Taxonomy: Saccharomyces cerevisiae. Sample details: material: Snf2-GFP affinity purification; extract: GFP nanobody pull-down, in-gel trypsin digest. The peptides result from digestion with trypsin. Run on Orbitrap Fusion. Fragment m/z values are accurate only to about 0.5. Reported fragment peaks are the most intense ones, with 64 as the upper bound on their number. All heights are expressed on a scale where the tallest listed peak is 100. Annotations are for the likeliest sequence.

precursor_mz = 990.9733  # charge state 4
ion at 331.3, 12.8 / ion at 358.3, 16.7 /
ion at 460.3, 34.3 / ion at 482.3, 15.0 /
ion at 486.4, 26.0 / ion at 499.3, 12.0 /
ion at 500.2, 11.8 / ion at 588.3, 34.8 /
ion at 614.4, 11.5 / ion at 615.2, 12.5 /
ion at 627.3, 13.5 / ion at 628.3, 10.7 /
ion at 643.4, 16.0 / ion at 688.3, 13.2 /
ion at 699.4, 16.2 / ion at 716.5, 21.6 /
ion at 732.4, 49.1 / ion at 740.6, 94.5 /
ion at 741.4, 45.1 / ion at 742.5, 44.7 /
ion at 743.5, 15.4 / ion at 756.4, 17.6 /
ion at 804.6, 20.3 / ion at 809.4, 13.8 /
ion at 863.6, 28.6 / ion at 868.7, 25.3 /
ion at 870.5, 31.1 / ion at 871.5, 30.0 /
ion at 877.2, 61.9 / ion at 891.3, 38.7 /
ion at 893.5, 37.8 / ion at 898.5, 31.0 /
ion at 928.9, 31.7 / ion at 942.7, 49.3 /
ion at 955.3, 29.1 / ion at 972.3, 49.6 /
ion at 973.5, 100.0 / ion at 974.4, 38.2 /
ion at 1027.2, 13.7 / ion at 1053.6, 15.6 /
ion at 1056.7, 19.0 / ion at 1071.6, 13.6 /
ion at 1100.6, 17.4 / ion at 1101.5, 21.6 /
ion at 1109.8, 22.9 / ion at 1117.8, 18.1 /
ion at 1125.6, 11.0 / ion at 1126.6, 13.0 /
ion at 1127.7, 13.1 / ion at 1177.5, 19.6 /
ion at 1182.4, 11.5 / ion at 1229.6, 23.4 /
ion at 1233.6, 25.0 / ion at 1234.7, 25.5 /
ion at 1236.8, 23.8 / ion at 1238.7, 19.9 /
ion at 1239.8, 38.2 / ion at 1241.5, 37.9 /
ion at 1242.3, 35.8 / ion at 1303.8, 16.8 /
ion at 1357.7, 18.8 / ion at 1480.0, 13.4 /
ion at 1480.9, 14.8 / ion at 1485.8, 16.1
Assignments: [(358.3, "y3 +NPK"), (486.4, "y4 +Q"), (614.4, "y5 +Q"), (742.5, "y6 +Q"), (870.5, "y7 +Q"), (1126.6, "y9 +QQ"), (740.6, "y12++ +PQQ"), (804.6, "y13++ +Q"), (868.7, "y14++ +Q"), (1053.6, "y17++ +QQN"), (1117.8, "y18++ +Q"), (1238.7, "y20++ +NQ"), (460.3, "b4"), (588.3, "b5 +Q"), (716.5, "b6 +Q"), (973.5, "b8 +QQ[Deamidated]"), (1101.5, "b9 +Q"), (1229.6, "b10 +Q"), (1357.7, "b11 +Q"), (1485.8, "b12 +Q"), (1056.7, "b17++"), (1177.5, "b19++ +NQ"), (1241.5, "b20++ +Q"), (699.4, "b6-NH3"), (743.5, "y6 M+1"), (974.4, "b8 M+1")]
First choice: FQALQQQQ[Deamidated]QQQQNQQQQNQQPQQQQQQQQNPK (confidence 0.30) / FQALQQQ[Deamidated]QQQQQNQQQQNQQPQQQQQQQQNPK (confidence 0.25) / FQALQQQQQ[Deamidated]QQQNQQQQNQQPQQQQQQQQNPK (confidence 0.15) / FQALQQQQQQ[Deamidated]QQNQQQQNQQPQQQQQQQQNPK (confidence 0.15)
Observed mass: 3959.864 Da